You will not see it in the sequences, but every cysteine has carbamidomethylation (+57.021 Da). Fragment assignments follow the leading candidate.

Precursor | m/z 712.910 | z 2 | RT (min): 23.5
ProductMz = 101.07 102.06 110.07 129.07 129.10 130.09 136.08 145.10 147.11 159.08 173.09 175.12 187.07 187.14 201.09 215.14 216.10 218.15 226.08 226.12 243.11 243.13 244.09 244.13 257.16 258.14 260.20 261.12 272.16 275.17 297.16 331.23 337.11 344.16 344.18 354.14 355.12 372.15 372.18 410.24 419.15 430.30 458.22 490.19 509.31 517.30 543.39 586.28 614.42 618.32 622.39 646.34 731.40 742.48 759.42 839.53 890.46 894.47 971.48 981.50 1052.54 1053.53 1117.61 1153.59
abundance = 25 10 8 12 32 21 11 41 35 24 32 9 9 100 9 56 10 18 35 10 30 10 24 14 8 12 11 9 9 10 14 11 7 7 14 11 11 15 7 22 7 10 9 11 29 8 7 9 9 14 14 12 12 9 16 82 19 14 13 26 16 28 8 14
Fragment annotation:
ion	m/z
a2	187.14
y9	839.53
b2	215.14
y1	147.11
y1-H2O	129.10
internal PGAALV	509.31
immonium Q	101.07
internal PGAAL	410.24
y1-NH3	130.09
y2	218.15
internal ENQ	372.15
internal PGAA	297.16
b3	344.18
internal ENQ-H2O	354.14
y3	331.23
internal PGA	226.12
y4	430.30
immonium E	102.06
b4	458.22
y6	614.42
y8	742.48
b5	586.28
y5	543.39
Hits:
  TLENQPGAALVIAK: very high
Modified residues: none
Chemical formula: C63H109N17O20
Calculated monoisotopic mass: 1423.8035 Da
Share of listed intensity explained: 48%
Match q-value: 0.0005
Source protein: PTS system IIB component (COPRO5265_1499, B5Y677)
Protein positions: 69-82
Observed mass: 1423.805 Da
Order not shown by the fragments: T1-L2, G7-A8

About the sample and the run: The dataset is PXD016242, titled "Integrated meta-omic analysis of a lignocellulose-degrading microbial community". Recorded for this sample: organism: SEM1b microbial consortium (Ruminiclostridium thermocellum, Coprothermobacter proteolyticus, Methanothermobacter thermautotrophicus and others); material: cells from culture; medium: spruce cellulose medium; time: 13 h. Peptides were produced with trypsin as the protease. The fragmentation method was HCD, and the measurements were made on Q Exactive.